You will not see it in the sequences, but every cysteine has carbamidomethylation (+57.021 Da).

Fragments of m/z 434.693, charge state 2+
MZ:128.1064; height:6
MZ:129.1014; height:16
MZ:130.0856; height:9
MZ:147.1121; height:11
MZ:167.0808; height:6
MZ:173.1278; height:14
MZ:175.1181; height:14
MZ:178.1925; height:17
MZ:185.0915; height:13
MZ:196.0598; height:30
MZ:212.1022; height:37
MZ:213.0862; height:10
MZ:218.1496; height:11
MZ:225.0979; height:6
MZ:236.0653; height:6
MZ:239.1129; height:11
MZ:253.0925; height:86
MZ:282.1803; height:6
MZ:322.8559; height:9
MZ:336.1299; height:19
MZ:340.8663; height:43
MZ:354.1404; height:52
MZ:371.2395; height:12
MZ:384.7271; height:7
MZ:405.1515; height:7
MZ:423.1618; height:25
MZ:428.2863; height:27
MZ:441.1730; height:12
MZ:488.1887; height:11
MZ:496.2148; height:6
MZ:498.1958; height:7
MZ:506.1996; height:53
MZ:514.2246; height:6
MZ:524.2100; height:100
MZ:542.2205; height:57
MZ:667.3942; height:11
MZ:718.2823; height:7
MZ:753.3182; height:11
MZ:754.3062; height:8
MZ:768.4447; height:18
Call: DHTSTPNP (prob. 95%)
Molecular formula: C35H53N11O15 | Calculated monoisotopic mass: 867.3723 Da | Explained intensity: 53% | Observed mass: 867.371 Da
Peak annotations:
MZ:128.1064; height:6; assignment:unknown
MZ:129.1014; height:16; assignment:unknown
MZ:130.0856; height:9; assignment:unknown
MZ:147.1121; height:11; assignment:unknown
MZ:167.0808; height:6; assignment:unknown
MZ:173.1278; height:14; assignment:unknown
MZ:175.1181; height:14; assignment:unknown
MZ:178.1925; height:17; assignment:unknown
MZ:185.0915; height:13; assignment:unknown
MZ:196.0598; height:30; assignment:unknown
MZ:212.1022; height:37; assignment:y2-H2O
MZ:213.0862; height:10; assignment:y2-NH3
MZ:218.1496; height:11; assignment:unknown
MZ:225.0979; height:6; assignment:a2
MZ:236.0653; height:6; assignment:unknown
MZ:239.1129; height:11; assignment:internal-HT
MZ:253.0925; height:86; assignment:b2
MZ:282.1803; height:6; assignment:unknown
MZ:322.8559; height:9; assignment:unknown
MZ:336.1299; height:19; assignment:b3-H2O
MZ:340.8663; height:43; assignment:unknown
MZ:354.1404; height:52; assignment:b3
MZ:371.2395; height:12; assignment:unknown
MZ:384.7271; height:7; assignment:unknown
MZ:405.1515; height:7; assignment:unknown
MZ:423.1618; height:25; assignment:b4-H2O
MZ:428.2863; height:27; assignment:unknown
MZ:441.1730; height:12; assignment:b4
MZ:488.1887; height:11; assignment:unknown
MZ:496.2148; height:6; assignment:unknown
MZ:498.1958; height:7; assignment:unknown
MZ:506.1996; height:53; assignment:unknown
MZ:514.2246; height:6; assignment:a5
MZ:524.2100; height:100; assignment:b5-H2O
MZ:542.2205; height:57; assignment:b5
MZ:667.3942; height:11; assignment:unknown
MZ:718.2823; height:7; assignment:unknown
MZ:753.3182; height:11; assignment:b7
MZ:754.3062; height:8; assignment:unknown
MZ:768.4447; height:18; assignment:unknown

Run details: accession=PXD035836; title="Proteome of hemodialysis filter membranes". The sample derives from Homo sapiens. The enzyme used for digestion was trypsin. Fragmented by HCD.